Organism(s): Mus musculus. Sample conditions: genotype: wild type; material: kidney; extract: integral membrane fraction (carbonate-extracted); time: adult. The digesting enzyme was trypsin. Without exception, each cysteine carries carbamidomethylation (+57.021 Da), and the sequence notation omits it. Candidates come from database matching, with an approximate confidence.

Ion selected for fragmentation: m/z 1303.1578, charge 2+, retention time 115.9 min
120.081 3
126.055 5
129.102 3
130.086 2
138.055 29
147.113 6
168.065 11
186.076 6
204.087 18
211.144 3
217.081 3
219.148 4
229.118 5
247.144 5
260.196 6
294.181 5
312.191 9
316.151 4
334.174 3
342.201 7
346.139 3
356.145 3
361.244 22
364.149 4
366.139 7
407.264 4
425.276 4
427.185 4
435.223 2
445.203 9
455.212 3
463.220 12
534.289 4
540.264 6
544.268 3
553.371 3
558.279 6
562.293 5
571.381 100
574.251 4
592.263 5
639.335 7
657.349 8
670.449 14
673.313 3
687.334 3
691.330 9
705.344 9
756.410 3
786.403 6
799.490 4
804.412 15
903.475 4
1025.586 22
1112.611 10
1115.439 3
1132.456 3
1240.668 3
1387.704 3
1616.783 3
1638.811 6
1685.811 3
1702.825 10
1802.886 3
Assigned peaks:
120.081	Imm-F
129.102	y1-H2O+
130.086	y1-NH3+
147.113	y1+
211.144	PI internal
217.081	SE internal
219.148	a2+
229.118	EV internal
247.144	b2+
260.196	y2+
294.181	PIT-H2O internal
312.191	PIT internal
316.151	SEV internal
334.174	b3+
342.201	VEL internal
346.139	FSE-H2O internal
356.145	PEE internal
361.244	y3+
364.149	FSE internal
425.276	PITL internal
435.223	a4+
445.203	b4-H2O+
455.212	PEEV internal
463.220	b4+
553.371	y5-H2O+
571.381	y5+
670.449	y6+
673.313	b6-H2O+
691.330	b6+
786.403	b7-H2O+
799.490	y7+
804.412	b7+
903.475	b8+
1025.586	y9+
1112.611	y10+
1240.668	y11+
1387.704	y12+
1685.811	y15-NH3+
1702.825	y15+
Rank 1: VFSEVELVSNNM[Oxidation]QSPEEVPITLK, 0.99
Formula: C114H185N27O40S | Monoisotopic mass: 2604.2993 Da | Mass error: +0.7 ppm | Intensity explained: 67% | Bond coverage: 16 of 22 | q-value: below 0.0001 | Source protein: Dipeptidase 1 (Dpep1, P31428) | Protein positions: 349-371 | Species: Mus musculus | Residues whose order the peaks leave open: V1-F2, V5-E6, S9-N11, P15-E16, P19-I20